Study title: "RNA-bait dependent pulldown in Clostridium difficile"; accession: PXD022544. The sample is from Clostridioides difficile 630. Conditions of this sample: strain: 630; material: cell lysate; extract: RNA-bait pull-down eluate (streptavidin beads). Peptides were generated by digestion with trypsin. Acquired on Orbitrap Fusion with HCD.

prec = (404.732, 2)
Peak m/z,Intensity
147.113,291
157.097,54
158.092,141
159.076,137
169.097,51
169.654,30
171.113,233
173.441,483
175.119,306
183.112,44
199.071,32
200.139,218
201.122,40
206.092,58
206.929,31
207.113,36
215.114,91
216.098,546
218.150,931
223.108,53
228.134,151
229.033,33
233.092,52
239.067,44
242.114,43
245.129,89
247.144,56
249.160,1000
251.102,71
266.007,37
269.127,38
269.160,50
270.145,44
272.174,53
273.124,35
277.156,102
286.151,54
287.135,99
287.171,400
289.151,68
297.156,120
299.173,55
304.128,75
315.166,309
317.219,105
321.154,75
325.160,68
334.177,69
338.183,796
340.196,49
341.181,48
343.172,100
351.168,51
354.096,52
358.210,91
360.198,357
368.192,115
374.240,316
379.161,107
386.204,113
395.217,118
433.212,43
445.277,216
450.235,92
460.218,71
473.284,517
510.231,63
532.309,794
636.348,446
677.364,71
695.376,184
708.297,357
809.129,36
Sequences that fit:
* LYSAGVAK | 0.99
PTMs: none; Molecular formula: C37H61N9O11; Calculated mass: 807.4491 Da; Intensity explained: 44%; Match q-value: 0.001; Protein: Small ribosomal subunit protein uS3 (rpsC, Q18CG5); Protein positions: 48-55; Organism: Clostridioides difficile; Observed mass: 807.449 Da
Labelled peaks: 147.11 y1 | 200.14 y2-18 | 201.12 y2-17 | 216.10 SAG internal | 218.15 y2 | 228.13 AGV internal | 249.16 a2 | 277.16 b2 | 299.17 AGVA internal | 315.17 SAGV internal | 317.22 y3 | 374.24 y4 | 379.16 YSAG internal | 445.28 y5 | 532.31 y6 | 677.36 y7-18 | 695.38 y7